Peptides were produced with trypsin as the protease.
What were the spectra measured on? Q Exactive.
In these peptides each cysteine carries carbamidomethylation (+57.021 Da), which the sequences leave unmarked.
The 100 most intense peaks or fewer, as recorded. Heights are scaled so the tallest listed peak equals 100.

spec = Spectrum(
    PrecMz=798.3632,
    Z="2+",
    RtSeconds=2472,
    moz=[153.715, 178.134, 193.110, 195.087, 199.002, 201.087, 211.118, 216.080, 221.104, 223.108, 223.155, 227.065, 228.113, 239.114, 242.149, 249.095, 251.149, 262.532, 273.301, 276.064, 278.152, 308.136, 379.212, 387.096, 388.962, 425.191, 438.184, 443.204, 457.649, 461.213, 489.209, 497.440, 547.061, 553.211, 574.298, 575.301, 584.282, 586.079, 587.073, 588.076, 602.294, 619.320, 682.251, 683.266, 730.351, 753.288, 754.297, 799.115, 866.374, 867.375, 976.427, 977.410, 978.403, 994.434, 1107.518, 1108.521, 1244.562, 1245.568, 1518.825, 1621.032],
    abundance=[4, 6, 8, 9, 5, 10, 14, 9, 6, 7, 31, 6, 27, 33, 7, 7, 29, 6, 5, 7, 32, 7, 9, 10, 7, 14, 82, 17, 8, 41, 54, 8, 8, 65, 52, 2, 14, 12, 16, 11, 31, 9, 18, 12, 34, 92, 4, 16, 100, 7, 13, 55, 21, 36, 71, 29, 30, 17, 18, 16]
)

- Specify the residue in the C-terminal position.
  The residue is lysine (K).

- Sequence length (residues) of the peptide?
  Peptide length = 13 residues.

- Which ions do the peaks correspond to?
  201.087 internal AE | 211.118 internal TH-CO | 221.104 internal TH-H2O | 223.108 a2 | 223.155 internal HL-CO | 239.114 internal TH | 242.149 internal LQ | 251.149 internal HL | 276.064 internal DC | 278.152 y2 | 379.212 internal HLQ | 438.184 y3 | 461.213 a4 | 489.209 b4 | 553.211 y4 | 574.298 a5 | 575.301 a5 isotope | 584.282 b5-H2O | 602.294 b5 | 682.251 y5 | 730.351 b6 | 753.288 y6 | 754.297 y6 isotope | 866.374 y7 | 867.375 y7 isotope | 976.427 y8-H2O | 977.410 y8-NH3 | 994.434 y8 | 1107.518 y9 | 1108.521 y9 isotope

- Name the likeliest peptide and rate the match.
  * YSTHLQLAEDCMK: 0.99

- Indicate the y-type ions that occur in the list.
  y2, y3, y4, y5, y6, y7, y8 and y9.

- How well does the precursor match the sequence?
  Taking 798.3633 as the calculated m/z, the error equals -0.1 ppm.

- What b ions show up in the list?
  b4, b5 and b6.